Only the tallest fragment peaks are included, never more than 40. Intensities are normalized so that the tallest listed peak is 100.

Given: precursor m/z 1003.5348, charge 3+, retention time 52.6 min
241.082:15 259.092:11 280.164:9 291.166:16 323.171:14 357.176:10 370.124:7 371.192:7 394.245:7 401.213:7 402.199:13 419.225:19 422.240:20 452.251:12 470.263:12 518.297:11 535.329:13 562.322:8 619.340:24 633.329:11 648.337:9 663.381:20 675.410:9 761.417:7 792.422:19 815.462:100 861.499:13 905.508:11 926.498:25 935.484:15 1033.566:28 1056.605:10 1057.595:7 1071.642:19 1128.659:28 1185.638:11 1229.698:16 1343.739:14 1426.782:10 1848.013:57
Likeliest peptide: SSVTLYVNAPEPPQVLQELQPVTVQSGK
Confidence: 0.90
Modified residues: none
Molecular formula: C134H218N34O44
Mass error: -1.3 ppm
Backbone bonds with an ion: 10 of 27
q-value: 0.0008
Organism: Mus musculus
Precursor neutral mass: 3007.583 Da
Order taken from the database: S1-A9, P10-E11, P12-V15, L16-Q17, L19-Q20, P21-V22, S26-K28
Ion assignments: 291.166 [y3], 419.225 [y4], 518.297 [y5], 619.340 [y6], 815.462 [y8], 1056.605 [y10], 1185.638 [y11], 1426.782 [y13], 1848.013 [y17], 935.484 [b9], 401.213 [y4-H2O], 402.199 [y4-NH3], 926.498 [y9-NH3], 357.176 [b4-H2O], 470.263 [b5-H2O], 633.329 [b6-H2O], 323.171 [int PPQ], 371.192 [int LQE], 422.240 [int PPQV], 648.337 [int PEPPQV], 663.381 [int PPQVLQ]

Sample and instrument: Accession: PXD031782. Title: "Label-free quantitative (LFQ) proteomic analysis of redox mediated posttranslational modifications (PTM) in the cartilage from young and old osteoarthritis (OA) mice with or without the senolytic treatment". Sample source (organism): Mus musculus. Sample conditions: strain: C57BL/6; material: knee joint cartilage; health: osteoarthritis (anterior cruciate ligament transection). Digestion protease: trypsin. The data come from Q Exactive HF.